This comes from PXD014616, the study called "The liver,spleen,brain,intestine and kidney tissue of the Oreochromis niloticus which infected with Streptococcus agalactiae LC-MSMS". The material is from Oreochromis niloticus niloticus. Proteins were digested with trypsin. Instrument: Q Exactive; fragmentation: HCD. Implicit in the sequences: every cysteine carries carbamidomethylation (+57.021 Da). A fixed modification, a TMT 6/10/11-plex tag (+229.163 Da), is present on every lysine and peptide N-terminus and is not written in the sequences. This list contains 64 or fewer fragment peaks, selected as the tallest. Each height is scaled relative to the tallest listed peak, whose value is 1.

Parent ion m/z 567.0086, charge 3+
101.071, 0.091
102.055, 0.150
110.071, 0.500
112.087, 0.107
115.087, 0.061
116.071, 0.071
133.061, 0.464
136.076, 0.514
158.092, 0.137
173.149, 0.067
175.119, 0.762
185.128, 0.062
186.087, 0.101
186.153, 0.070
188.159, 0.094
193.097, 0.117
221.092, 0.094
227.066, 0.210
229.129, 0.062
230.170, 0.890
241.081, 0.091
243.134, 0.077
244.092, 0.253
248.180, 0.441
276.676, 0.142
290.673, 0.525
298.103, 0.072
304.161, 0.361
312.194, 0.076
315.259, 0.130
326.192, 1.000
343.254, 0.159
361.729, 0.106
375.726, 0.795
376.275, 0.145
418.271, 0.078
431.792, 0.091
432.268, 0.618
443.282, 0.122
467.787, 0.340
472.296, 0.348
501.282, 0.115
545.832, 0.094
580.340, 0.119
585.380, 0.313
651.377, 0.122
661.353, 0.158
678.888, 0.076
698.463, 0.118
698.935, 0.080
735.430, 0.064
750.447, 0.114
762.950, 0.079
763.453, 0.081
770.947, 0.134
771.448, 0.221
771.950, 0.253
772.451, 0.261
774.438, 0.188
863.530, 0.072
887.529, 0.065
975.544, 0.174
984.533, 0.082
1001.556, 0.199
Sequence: IEIIPNKEER
Certainty: confident, 99%
PTMs: only the fixed ones
Molecular formula: C70[13C]8H133N17[15N]2O22
Precursor error: -2.5 ppm
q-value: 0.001
Taxon: Oreochromis niloticus
Neutral mass: 1698.004 Da
Order not shown by the fragments: P5-E8
Peak identities: imm E (102.055), imm R-NH3 (112.087), y1-NH3 (158.092), y1 (175.119), intact tag (230.170), y2 (304.161), a1 (315.259), b1 (343.254), b2 (472.296), y6^2 (501.282), b3 (585.380), y9^2 (678.888), b4 (698.463), b9^2 (762.950), b9^2+i (763.453), y4-H2O (772.451), y6-NH3 (984.533), y6 (1001.556)